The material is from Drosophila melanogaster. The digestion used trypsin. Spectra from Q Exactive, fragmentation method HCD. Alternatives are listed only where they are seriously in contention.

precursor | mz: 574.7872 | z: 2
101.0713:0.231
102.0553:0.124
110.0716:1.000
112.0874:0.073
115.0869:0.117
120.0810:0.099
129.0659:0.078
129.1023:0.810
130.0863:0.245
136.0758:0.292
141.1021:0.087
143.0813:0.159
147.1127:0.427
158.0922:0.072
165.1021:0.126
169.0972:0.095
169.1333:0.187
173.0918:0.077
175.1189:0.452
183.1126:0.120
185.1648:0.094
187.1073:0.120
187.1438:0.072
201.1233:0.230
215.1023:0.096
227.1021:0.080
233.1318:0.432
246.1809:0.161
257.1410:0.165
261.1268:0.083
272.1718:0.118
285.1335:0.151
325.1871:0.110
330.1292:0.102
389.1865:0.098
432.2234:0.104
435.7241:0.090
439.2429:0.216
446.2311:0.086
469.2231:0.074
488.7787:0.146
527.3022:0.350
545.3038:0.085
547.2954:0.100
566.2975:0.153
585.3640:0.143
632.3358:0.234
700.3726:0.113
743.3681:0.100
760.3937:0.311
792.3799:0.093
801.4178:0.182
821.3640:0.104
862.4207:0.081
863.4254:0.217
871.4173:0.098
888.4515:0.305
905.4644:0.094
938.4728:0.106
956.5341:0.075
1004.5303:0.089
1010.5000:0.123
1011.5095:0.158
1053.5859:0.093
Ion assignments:
immonium Q: 101.0713
immonium E: 102.0553
immonium R-NH3: 112.0874
y1-NH3: 158.0922
y1: 175.1189
a2: 233.1318
b2: 261.1268
b3-CH4SO: 325.1871
b3: 389.1865
y3: 432.2234
y7-H2O 2+: 435.7241
y4: 545.3038
y5: 632.3358
y6-NH3: 743.3681
y6: 760.3937
y7: 888.4515
Rank 1: M(+15.99)LQQSLQER
Assignment confidence: confident, 99%
Mods: oxidation on M1
Chemical formula: C46H81N15O17S
Monoisotopic mass: 1147.5656 Da
Backbone bonds with an ion: 6 of 8
Peptide ends: one end was not made by the enzyme